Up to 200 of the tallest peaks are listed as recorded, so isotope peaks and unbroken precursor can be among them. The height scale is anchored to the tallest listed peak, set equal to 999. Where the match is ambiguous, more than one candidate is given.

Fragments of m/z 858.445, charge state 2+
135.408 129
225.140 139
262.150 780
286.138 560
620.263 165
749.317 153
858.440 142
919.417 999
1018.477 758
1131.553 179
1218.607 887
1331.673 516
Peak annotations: y2 +SR = 262.150, y6 = 620.263, y9 +GLE = 919.417, y10 +V = 1018.477, y11 +L = 1131.553, y12 +S = 1218.607, y13 +L = 1331.673, b3 +VGE = 286.138, prec++ = 858.440
Best candidate: VGEVLSLVGLEGEGDSR 0.99
Modified residues: none
Bond coverage: 8 of 16
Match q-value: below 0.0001
Neutral mass: 1714.875 Da
Stretches of unproven order: V1-E3, G9-E11, G12-D15, S16-R17

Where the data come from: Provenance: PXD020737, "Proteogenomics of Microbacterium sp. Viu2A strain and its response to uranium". The biological source of the sample is Microbacterium sp. The sample: strain: Viu2A. Protein digestion was performed with trypsin. The mass spectrometer used for acquisition was Q Exactive HF.